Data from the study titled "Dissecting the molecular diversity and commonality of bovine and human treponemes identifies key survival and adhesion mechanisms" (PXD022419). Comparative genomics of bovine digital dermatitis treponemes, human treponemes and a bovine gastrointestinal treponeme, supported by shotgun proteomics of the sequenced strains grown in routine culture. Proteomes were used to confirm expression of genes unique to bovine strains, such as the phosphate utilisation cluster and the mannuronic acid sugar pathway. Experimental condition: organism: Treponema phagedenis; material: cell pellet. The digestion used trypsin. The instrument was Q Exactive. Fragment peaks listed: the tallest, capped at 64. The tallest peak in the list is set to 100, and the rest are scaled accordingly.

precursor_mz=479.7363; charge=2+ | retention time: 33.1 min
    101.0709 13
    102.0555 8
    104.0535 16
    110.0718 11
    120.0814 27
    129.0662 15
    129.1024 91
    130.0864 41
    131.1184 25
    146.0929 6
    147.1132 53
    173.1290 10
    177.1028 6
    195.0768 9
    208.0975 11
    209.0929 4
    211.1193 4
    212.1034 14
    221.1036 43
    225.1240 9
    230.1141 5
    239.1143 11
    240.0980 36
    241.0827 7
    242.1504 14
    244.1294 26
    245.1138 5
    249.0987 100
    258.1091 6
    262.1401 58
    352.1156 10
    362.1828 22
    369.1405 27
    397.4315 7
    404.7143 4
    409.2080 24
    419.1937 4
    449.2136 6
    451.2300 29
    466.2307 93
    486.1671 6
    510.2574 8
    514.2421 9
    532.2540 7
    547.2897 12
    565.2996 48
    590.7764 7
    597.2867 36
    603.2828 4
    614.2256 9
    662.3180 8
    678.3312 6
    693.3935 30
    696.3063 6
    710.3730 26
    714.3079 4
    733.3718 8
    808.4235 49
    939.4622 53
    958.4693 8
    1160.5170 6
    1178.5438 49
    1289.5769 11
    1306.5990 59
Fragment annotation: 147.11 = y1, 262.14 = y2, 409.21 = y3, 510.26 = y4, 597.29 = y5, 710.37 = y6, 249.10 = b2, 362.18 = b3, 449.21 = b4, 129.10 = y1-H2O, 130.09 = y1-NH3, 244.13 = y2-H2O, 245.11 = y2-NH3, 532.25 = b5-H2O, 221.10 = a2, 958.47 = prec, 101.07 = imm. Q, 110.07 = imm. H, 120.08 = imm. F
First choice: [Gln->pyro-Glu]-QHLSTFDK
Confidence: 0.99
Runners-up: none
Mods: cyclisation to pyroglutamate on the N-terminus
Elemental formula: C43H63N11O14
Calculated mass: 957.4556 Da
Precursor mass error: +2.6 ppm
Backbone bonds with an ion: 6 of 7
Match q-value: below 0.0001
Protein: Uncharacterized protein (FUT82_12870, A0A0B7GZW9)
Residues: 3-10
Observed mass: 957.458 Da
Likely also present: IQQEMDKVGFDK [z=3] - 242.15 = b2, 466.23 = y4, 565.30 = y5, 693.39 = y6, 808.42 = y7, 939.46 = y8